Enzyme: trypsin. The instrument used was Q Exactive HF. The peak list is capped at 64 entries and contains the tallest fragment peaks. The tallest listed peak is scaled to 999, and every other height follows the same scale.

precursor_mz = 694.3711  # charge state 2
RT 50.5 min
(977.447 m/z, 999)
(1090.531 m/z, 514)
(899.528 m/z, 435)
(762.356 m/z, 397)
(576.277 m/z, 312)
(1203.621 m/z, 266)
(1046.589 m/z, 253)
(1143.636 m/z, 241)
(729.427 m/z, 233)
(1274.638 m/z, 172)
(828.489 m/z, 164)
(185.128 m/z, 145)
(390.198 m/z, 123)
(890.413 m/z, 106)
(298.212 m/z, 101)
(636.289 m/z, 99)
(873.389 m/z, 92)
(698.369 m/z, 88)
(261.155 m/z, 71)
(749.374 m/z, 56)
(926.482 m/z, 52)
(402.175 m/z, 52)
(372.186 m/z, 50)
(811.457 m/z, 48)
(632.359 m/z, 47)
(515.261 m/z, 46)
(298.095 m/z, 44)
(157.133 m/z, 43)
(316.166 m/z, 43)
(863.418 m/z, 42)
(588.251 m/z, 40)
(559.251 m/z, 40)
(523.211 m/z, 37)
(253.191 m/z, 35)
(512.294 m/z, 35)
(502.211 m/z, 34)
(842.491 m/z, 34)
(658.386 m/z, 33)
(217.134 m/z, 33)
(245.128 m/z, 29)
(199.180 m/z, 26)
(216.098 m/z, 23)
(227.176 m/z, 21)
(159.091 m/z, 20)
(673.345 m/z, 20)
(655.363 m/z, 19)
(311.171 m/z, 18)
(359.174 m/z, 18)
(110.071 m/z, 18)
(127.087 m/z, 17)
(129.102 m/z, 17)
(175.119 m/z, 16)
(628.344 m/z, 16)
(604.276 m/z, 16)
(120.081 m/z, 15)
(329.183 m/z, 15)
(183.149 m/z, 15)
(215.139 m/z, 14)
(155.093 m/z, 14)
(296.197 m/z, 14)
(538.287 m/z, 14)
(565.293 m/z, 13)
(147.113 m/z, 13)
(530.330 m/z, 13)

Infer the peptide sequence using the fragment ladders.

The precursor ion at m/z 694.3711 carries charge 2+, so its neutral mass is 1386.728 Da.

y series (read from the C-terminus; start 19.018, water plus a proton):
y1 147.113: +128.095 = K
y 261.155: +114.042 = maybe N, or G + G
y 390.198: +129.043 = E
y 576.277: +186.079 = W
y 762.356: +186.079 = W
y 890.413: +128.057 = Q
y 977.447: +87.034 = S
y 1090.531: +113.084 = L/I
y 1203.621: +113.090 = L/I
What remains between the final y ion and the whole peptide (MH+)? 184.11 = maybe A + L/I; order not shown

For the b series, read from the N-terminus and start from a proton (1.007):
b2 185.128: +184.121 = maybe A + L/I; order not shown
b3 298.212: +113.084 = L/I

What the steps support is [184.121]LLSQWWE[114.042]K; they leave the rest open. Mass does not tell L from I, so L stands for either.

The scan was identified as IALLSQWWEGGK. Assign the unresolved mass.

- IA: calculated 184.121, observed 184.121
- GG: calculated 114.043, observed 114.042
Its calculated mass is 1386.730 Da, and the precursor gives 1386.728.

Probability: 99%
Fragment annotation: 147.11 y1; 261.16 y3; 390.20 y4; 576.28 y5; 762.36 y6; 890.41 y7; 977.45 y8; 1090.53 y9; 1203.62 y10; 185.13 b2; 298.21 b3; 129.10 y1-H2O; 372.19 y4-H2O; 559.25 y5-NH3; 873.39 y7-NH3; 157.13 a2; 199.18 internal LL-CO; 216.10 internal SQ; 227.18 internal LL; 311.17 internal LSQ-H2O; 329.18 internal LSQ; 402.18 internal SQW; 502.21 internal WWE; 515.26 internal LSQW; 159.09 immonium W